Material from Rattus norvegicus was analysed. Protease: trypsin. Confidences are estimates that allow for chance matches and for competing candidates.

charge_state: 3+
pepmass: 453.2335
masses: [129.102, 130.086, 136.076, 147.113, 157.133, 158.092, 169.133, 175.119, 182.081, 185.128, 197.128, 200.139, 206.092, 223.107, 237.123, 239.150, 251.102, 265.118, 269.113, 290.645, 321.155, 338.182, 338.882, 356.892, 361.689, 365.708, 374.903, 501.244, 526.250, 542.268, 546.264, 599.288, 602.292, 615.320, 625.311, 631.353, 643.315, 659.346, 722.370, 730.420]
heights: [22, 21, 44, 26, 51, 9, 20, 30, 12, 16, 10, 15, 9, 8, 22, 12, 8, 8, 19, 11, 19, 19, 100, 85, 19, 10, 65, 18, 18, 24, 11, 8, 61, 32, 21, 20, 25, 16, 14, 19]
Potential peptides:
  VRDGNTLTYYR - very high, 99%
Modifications: none; Chemical formula: C59H92N18O19; Precursor error: +0.0 ppm; Share of listed intensity explained: 32%; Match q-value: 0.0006; Protein match: Complement component C9 (C9, Q62930); Position in protein: 182-192; Organism: Rattus norvegicus; Order not fixed by the main ion series: V1-N5
Ion assignments: immonium Y (136.08); y1-NH3 (158.09); y1 (175.12); b2-NH3 (239.15); y2-NH3 (321.16); y2 (338.18); y3 (501.24); b5 (542.27); y4 (602.29); a6 (615.32); b6-H2O (625.31); b6 (643.32)